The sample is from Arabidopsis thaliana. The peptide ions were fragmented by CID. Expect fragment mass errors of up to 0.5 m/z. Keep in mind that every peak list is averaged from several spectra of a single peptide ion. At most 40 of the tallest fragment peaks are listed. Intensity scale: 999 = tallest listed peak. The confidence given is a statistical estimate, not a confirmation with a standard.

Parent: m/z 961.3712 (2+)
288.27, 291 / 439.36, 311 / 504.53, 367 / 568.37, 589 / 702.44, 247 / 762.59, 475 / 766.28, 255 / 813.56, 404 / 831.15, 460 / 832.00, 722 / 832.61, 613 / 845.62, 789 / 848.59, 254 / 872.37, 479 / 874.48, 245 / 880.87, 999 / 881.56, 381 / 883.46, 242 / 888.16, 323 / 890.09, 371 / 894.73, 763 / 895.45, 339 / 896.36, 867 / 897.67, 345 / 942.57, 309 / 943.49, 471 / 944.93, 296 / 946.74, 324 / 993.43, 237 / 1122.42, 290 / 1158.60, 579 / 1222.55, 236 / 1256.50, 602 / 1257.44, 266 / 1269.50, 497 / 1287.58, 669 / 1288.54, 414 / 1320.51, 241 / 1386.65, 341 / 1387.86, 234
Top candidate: (+28.03)-SSHVES(+79.97)EEES(+79.97)ESELK(+28.03), probability 65% or (+28.03)-SSHVES(+79.97)EEESES(+79.97)ELK(+28.03), probability 30%
The doubt is over which residue is modified.
Assigned peaks (best match):
288.27 → y2
439.36 → b4
504.53 → y4
568.37 → b5
702.44 → y6-98
766.28 → b7-98
874.48 → b14^2
895.45 → b8-98
993.43 → b8
1122.42 → b9
1256.50 → y10-98
1257.44 → y10-98 M+1
1320.51 → b11-98